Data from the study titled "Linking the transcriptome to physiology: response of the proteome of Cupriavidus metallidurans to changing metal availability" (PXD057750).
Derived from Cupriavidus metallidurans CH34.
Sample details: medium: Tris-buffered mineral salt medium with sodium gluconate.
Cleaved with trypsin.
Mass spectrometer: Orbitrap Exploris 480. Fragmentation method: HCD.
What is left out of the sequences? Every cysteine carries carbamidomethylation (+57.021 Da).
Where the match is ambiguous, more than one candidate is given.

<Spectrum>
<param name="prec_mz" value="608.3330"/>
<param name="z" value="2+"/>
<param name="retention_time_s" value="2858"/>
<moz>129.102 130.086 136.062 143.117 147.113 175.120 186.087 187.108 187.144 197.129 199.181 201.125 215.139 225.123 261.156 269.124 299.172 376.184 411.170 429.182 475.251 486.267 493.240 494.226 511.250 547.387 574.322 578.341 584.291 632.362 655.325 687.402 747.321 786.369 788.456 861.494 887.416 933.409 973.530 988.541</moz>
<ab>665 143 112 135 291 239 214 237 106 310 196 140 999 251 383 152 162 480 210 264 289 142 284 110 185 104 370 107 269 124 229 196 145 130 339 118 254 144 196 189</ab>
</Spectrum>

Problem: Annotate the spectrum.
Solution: 129.102 y1-18 | 130.086 y1-17 | 147.113 y1 | 186.087 internal-GQ | 215.139 a2 | 225.123 b2-18 | 261.156 y2 | 299.172 internal-LGQ | 376.184 y3 | 475.251 y4 | 511.250 b5-18 | 574.322 y5 | 687.402 y6 | 788.456 y7 | 973.530 y9

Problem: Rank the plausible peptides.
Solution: ELGQTIVVDNK
Posterior probability: 99%

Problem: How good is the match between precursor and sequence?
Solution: We calculate m/z 608.3326, so the error is +0.6 ppm.

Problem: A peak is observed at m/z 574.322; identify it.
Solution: For m/z 574.322, the assignment is y5: the last 5 residues (VVDNK), charge 1+.

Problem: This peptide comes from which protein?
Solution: Extra-cytoplasmic Solute Receptor (bug, Q1LHJ6), residues 54 to 64.

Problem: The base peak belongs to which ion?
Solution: m/z 215.139 is identified as a2, representing the first 2 residues (EL), charge 1+, minus CO.